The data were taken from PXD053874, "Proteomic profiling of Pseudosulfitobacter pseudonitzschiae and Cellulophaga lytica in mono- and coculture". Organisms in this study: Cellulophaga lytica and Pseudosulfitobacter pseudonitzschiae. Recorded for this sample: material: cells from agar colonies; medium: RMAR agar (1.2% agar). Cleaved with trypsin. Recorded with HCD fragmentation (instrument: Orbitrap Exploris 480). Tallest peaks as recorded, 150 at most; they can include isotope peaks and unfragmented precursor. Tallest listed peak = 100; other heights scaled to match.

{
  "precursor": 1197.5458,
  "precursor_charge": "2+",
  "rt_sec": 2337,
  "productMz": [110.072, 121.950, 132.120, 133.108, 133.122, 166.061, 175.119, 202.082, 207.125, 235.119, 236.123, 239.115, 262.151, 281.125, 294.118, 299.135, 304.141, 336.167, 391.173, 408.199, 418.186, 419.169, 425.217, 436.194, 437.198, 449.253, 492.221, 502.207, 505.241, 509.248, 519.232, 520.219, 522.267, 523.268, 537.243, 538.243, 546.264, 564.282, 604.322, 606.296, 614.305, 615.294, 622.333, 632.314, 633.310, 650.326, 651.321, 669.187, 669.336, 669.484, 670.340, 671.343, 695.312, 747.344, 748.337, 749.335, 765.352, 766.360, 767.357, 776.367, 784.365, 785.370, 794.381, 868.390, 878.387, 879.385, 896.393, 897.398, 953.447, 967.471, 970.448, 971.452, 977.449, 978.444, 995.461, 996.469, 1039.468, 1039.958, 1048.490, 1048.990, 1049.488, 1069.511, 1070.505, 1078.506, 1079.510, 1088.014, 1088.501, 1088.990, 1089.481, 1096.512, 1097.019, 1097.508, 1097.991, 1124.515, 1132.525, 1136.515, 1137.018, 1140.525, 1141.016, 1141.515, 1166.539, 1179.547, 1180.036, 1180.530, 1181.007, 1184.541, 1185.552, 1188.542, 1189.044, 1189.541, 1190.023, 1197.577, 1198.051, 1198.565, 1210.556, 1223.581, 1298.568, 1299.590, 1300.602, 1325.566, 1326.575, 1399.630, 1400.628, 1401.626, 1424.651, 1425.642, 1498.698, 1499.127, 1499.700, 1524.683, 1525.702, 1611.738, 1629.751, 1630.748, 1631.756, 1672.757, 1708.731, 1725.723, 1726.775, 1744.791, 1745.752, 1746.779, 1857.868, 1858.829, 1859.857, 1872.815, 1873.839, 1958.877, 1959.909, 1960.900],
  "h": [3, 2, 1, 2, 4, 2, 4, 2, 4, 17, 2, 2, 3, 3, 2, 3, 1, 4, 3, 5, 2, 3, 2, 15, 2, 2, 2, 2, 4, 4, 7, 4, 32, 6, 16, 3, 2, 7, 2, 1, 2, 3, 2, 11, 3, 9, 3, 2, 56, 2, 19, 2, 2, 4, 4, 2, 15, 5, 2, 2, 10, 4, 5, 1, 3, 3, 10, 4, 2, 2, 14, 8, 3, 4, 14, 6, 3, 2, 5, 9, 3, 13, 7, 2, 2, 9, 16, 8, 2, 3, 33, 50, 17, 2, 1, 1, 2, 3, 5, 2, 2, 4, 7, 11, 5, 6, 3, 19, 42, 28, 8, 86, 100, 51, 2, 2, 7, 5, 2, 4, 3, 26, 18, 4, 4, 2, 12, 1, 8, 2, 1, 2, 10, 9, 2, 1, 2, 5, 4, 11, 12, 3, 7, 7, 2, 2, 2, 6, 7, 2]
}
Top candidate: NSPHTLDMVTNDVWDFPYSR
Confidence: near certain, 99%
Mass error: +1.0 ppm; Explained intensity: 59%; Cleavages seen: 19 of 19; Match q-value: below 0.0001; Precursor neutral mass: 2393.077 Da; Residues whose order the peaks leave open: none
Fragment matches: y1 +R 175.119, y2 +S 262.151, y3 +Y 425.217, y4 +P 522.267, y5 +F 669.336, y6 +D 784.365, y7 +W 970.448, y8 +V 1069.511, y9 +D 1184.541, y10 +N 1298.568, y11 +T 1399.630, y12 +V 1498.698, y13 +M 1629.751, y15 +LD 1857.868, y16 +T 1958.877, y17²⁺ +H 1048.490, y18²⁺ +P 1097.019, y19²⁺ +S 1140.525, b2 +NS 202.082, b3 +P 299.135, b4 +H 436.194, b5 +T 537.243, b6 +L 650.326, b7 +D 765.352, b8 +M 896.393, b9 +V 995.461, b10 +T 1096.512, b11 +N 1210.556, b12 +D 1325.566, b13 +V 1424.651, b16 +WDF 1872.815, y4-NH3 505.241, y5-H2O 651.321, y9-H2O 1166.539, y13-H2O 1611.738, y14-H2O 1726.775, y17-H2O²⁺ 1039.468, y18-H2O²⁺ 1088.014, y18-NH3²⁺ 1088.501, b3-H2O 281.125, b4-H2O 418.186, b4-NH3 419.169, b5-H2O 519.232, b5-NH3 520.219, b6-H2O 632.314, b7-H2O 747.344, b8-H2O 878.387, b9-H2O 977.449, b9-NH3 978.444, b10-H2O 1078.506, b15-NH3 1708.731, a4 408.199, a5 509.248, a6 622.333, a9 967.471, parent-H2O²⁺ 1188.542, parent-NH3²⁺ 1189.044, int(PH-CO) 207.125, int(PH) 235.119, int(HT) 239.115, int(PHT) 336.167, int(PHTL) 449.253, int(PHTLD) 564.282, H immonium 110.072, int(PH) iso1 236.123, b4 iso1 437.198, y4 iso1 523.268, b5 iso1 538.243, y5 iso1 670.340, y5 iso2 671.343, b7 iso1 766.360, b7 iso2 767.357, y6 iso1 785.370, b8-H2O iso1 879.385, b8 iso1 897.398, y7 iso1 971.452, b9 iso1 996.469, y17²⁺ iso1 1048.990, y17²⁺ iso2 1049.488, y8 iso1 1070.505, b10-H2O iso1 1079.510, y9 iso1 1185.552, parent-NH3²⁺ iso1 1189.541, b12 iso1 1326.575, y11 iso1 1400.628, y11 iso2 1401.626, b13 iso1 1425.642, y12 iso1 1499.700, y13 iso1 1630.748, y13 iso2 1631.756